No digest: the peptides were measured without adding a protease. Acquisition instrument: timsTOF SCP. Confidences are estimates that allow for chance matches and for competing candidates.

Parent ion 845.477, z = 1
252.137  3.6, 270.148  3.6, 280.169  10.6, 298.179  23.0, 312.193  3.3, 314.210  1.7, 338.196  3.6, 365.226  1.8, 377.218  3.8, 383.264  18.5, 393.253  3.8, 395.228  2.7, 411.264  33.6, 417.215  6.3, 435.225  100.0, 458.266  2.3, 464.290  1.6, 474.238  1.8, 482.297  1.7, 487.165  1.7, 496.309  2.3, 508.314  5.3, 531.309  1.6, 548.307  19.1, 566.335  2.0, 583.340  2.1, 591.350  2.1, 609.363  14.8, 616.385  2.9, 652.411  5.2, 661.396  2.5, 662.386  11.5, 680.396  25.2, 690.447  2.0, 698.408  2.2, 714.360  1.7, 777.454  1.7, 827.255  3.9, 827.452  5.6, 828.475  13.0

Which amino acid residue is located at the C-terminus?
F, that is, phenylalanine.

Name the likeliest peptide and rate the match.
PSILPTAF (99%)

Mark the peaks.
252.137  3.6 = internal-PTA-H2O, 270.148  3.6 = internal-PTA, 280.169  10.6 = ?, 298.179  23.0 = b3, 312.193  3.3 = internal-LPT, 314.210  1.7 = internal-SIL, 338.196  3.6 = ?, 365.226  1.8 = ?, 377.218  3.8 = ?, 383.264  18.5 = a4, 393.253  3.8 = b4-H2O, 395.228  2.7 = ?, 411.264  33.6 = b4, 417.215  6.3 = y4-H2O, 435.225  100.0 = y4, 458.266  2.3 = ?, 464.290  1.6 = ?, 474.238  1.8 = ?, 482.297  1.7 = ?, 487.165  1.7 = ?, 496.309  2.3 = ?, 508.314  5.3 = b5, 531.309  1.6 = ?, 548.307  19.1 = y5, 566.335  2.0 = ?, 583.340  2.1 = ?, 591.350  2.1 = b6-H2O, 609.363  14.8 = b6, 616.385  2.9 = ?, 652.411  5.2 = a7, 661.396  2.5 = y6, 662.386  11.5 = b7-H2O, 680.396  25.2 = b7, 690.447  2.0 = ?, 698.408  2.2 = ?, 714.360  1.7 = ?, 777.454  1.7 = ?, 827.255  3.9 = ?, 827.452  5.6 = precursor-H2O, 828.475  13.0 = ?

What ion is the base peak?
The identity of the m/z 435.225 peak is y4: the last 4 residues (PTAF), charge 1+.

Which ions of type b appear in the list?
b3, b4, b5, b6 and b7.

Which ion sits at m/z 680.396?
The peak at m/z 680.396 comes from b7, that is, the first 7 residues (PSILPTA), charge 1+.